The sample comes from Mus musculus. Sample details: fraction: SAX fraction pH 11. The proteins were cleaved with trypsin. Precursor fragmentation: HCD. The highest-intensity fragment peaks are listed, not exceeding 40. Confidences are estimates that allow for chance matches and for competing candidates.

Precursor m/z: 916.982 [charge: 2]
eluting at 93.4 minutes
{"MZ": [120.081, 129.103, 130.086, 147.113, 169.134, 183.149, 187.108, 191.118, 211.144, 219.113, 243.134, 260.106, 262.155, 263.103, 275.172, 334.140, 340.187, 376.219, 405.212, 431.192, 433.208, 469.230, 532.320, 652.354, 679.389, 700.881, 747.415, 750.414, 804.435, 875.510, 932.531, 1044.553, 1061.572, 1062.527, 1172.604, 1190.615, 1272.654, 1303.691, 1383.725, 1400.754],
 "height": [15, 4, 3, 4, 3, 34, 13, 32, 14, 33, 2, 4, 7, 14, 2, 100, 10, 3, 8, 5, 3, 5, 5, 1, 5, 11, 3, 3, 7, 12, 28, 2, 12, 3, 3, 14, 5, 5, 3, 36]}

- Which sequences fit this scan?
  AFDVPIEEGPVFRTGAK
Est. probability: 99%

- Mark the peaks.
  F immonium at 120.081, y1-H2O at 129.103, y1-NH3 at 130.086, y1 at 147.113, internal-PI-CO at 183.149, a2 at 191.118, internal-PI at 211.144, b2 at 219.113, internal-IE at 243.134, internal-FD at 263.103, y3 at 275.172, b3 at 334.140, internal-PIE at 340.187, y4 at 376.219, a4 at 405.212, b4 at 433.208, internal-PIEE at 469.230, y5 at 532.320, y12++ at 652.354, y6 at 679.389, y13++ at 700.881, y14++ at 750.414, y8 at 875.510, y9 at 932.531, y10-NH3 at 1044.553, y10 at 1061.572, y11-H2O at 1172.604, y11 at 1190.615, y12 at 1303.691, y13-NH3 at 1383.725, y13 at 1400.754